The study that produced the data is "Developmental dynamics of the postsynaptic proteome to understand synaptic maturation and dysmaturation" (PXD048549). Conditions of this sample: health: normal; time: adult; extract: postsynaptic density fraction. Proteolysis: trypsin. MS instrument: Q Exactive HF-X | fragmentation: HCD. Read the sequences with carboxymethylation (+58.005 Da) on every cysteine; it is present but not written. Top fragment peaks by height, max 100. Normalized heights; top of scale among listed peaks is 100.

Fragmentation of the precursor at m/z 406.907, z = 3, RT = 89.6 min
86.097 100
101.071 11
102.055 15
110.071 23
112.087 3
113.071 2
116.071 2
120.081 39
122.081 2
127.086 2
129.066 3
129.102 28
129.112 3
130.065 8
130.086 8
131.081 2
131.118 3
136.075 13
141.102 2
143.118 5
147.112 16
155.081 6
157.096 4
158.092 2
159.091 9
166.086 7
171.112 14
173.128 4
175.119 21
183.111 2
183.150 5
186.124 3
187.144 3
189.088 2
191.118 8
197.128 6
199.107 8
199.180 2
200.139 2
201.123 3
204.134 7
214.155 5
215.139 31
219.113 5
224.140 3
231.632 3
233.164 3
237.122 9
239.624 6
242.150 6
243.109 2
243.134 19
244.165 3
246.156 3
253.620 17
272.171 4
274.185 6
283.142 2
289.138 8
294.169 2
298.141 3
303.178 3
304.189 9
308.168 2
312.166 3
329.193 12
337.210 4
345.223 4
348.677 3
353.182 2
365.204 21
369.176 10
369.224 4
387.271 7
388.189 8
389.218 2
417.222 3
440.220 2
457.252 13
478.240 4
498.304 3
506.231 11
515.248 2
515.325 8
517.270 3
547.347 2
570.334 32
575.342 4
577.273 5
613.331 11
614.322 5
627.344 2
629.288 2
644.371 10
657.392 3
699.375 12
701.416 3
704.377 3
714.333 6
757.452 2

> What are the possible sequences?
1) RHAPLEQLVR - 0.99

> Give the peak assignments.
immonium L/I at 86.097, immonium Q at 101.071, immonium E at 102.055, immonium H at 110.071, immonium R-NH3 at 112.087, a1 at 129.112, y1-NH3 at 158.092, y1 at 175.119, b4++ at 231.632, y2 at 274.185, b2 at 294.169, a3 at 337.210, b3 at 365.204, y3 at 387.271, y4-NH3 at 498.304, y4 at 515.325, a5 at 547.347, b5 at 575.342, y5-NH3 at 627.344, y5 at 644.371, b6 at 704.377, y6 at 757.452

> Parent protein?
Numb-like protein (Numbl, O08919, Mus musculus), residues 293 to 302 (other genes whose proteins hold it: 1).